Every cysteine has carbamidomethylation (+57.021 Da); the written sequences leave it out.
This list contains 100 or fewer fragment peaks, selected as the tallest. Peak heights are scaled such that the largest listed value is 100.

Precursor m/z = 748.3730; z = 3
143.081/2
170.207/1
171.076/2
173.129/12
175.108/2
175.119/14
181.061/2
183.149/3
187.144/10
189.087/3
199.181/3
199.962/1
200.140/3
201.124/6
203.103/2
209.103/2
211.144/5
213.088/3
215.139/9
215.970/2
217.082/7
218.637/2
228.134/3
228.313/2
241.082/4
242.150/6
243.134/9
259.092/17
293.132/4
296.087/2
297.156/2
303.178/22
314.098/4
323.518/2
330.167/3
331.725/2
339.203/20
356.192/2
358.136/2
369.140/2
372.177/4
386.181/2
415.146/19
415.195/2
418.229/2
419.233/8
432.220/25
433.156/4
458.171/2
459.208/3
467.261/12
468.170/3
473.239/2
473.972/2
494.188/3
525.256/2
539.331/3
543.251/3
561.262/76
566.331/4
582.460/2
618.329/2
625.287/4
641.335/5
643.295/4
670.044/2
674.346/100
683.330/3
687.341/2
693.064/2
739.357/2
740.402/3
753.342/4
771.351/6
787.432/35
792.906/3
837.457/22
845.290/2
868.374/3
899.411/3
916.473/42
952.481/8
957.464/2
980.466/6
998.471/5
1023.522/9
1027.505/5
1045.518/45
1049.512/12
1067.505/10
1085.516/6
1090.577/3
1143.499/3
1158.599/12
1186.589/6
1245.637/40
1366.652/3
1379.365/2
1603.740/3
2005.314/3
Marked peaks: 175.12 y1 +R, 303.18 y2 +Q, 432.22 y3 +E, 561.26 y4 +E, 674.35 y5 +L, 787.43 y6 +I, 916.47 y7 +E, 1045.52 y8 +E, 1158.60 y9 +I, 1245.64 y10 +S, 217.08 b2 +ES, 433.16 b4 +DT, 643.30 b6 +PL, 771.35 b7 +Q, 899.41 b8 +Q, 998.47 b9 +V, 1085.52 b10 +S, 415.20 y3-17, 543.25 y4-18, 1027.51 y8-18, 314.10 b3-18, 415.15 b4-18, 625.29 b6-18, 753.34 b7-18, 980.47 b9-18, 1067.51 b10-18, 189.09 a2, 173.13 int(SI-28), 183.15 int(PL-28), 200.14 int(QV-28), 201.12 int(SI), 211.14 int(PL), 215.14 int(IE-28), 228.13 int(QV), 241.08 int(EE-18), 242.15 int(LQ), 243.13 int(IE), 259.09 int(EE), 330.17 int(SIE), 339.20 int(PLQ), 356.19 int(QQV), 372.18 int(IEE), 459.21 int(SIEE), 467.26 int(PLQQ), 566.33 int(PLQQV)
Likeliest peptide: ESDTPLQQVSIEEILEEQR (firm)
Modifications: none; Mass error: +0.3 ppm; Explained intensity: 77%; Bond coverage: 15 of 18; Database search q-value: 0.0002; Protein match: U6 snRNA-associated Sm-like protein LSm1 (Lsm1, Q8VC85); Location: 82-100; Species: Mus musculus; Neutral mass: 2242.097 Da; Order not shown by the fragments: E1-S2, D3-T4, P5-L6

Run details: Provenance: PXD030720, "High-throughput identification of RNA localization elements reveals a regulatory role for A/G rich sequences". The biological material was derived from Mus musculus. Sample conditions: material: RNA pull-down eluate from differentiated neuronal cell lysate; extract: desthiobiotinylated RNA affinity purification. Protease for the digest: trypsin. The instrument was Q Exactive HF. Peaks come from MaxQuant's processed lists, in which most multiply charged fragments are given as 1+.